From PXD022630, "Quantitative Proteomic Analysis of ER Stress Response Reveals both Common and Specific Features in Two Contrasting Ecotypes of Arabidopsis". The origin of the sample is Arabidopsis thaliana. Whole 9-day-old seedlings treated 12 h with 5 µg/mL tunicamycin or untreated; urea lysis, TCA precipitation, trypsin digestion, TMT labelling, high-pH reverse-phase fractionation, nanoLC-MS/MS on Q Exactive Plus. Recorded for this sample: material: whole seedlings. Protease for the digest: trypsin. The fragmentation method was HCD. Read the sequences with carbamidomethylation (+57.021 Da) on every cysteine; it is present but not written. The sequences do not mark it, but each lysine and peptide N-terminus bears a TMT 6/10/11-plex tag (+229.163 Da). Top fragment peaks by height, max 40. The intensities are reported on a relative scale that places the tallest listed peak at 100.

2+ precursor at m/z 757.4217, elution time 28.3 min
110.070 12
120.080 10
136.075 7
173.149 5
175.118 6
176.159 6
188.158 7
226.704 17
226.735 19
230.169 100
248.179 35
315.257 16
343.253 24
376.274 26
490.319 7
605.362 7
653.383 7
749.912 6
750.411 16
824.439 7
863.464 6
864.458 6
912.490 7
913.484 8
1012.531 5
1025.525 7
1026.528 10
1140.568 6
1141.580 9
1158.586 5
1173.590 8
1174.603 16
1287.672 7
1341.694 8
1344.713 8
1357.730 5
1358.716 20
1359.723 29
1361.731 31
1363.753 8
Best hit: LFNSGNFEK (90%)
PTMs: only the fixed ones; Precursor mass error: -3.5 ppm; Explained intensity: 33%; Backbone bonds with an ion: 3 of 8; Precursor neutral mass: 1512.829 Da; Order taken from the database: N3-E8
Fragment annotation: {"F immonium": 120.08, "whole tag": 230.17, "a1": 315.26, "b1": 343.25, "y1": 376.27, "b2": 490.32}